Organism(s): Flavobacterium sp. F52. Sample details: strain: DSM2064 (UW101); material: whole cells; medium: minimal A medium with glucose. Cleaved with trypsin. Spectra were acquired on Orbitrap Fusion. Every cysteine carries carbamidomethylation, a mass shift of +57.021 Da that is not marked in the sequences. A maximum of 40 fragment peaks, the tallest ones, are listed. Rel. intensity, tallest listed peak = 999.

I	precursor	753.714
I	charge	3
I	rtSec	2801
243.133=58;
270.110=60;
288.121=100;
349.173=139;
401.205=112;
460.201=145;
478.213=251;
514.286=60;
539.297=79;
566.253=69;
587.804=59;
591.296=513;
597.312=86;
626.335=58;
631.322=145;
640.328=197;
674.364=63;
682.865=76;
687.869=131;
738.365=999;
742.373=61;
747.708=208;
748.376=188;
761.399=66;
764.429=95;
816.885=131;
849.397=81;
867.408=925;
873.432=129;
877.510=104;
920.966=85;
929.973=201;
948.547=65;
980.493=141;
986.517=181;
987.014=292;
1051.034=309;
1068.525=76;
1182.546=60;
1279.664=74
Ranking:
  GTEIILHIAEDSLEFLEDSK (99%)
Modifications: none | Explained intensity: 90% | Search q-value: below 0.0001 | Precursor neutral mass: 2258.120 Da | Order taken from the database: G1-T2, D11-S12, D18-K20
Peak labels: 738.365: y6; 867.408: y7; 591.296: y5; 1051.034: y18²⁺; 987.014: y17²⁺ iso1; 478.213: y4; 747.708: p-H2O³⁺; 929.973: y16²⁺; 640.328: b12²⁺; 986.517: y17²⁺; 460.201: y4-H2O; 631.322: b12-H2O²⁺; 980.493: y8; 349.173: y3; 687.869: b13-H2O²⁺; 816.885: y14²⁺; 873.432: y15²⁺; 401.205: b4; 877.510: b8; 288.121: b3; 764.429: b7; 920.966: y16-H2O²⁺; 849.397: y7-H2O; 539.297: b10²⁺; 1279.664: b12; 761.399: b14²⁺; 948.547: b9; 270.110: b3-H2O; 514.286: b5; 1182.546: y10; 587.804: b11-H2O²⁺; 243.133: internal-EI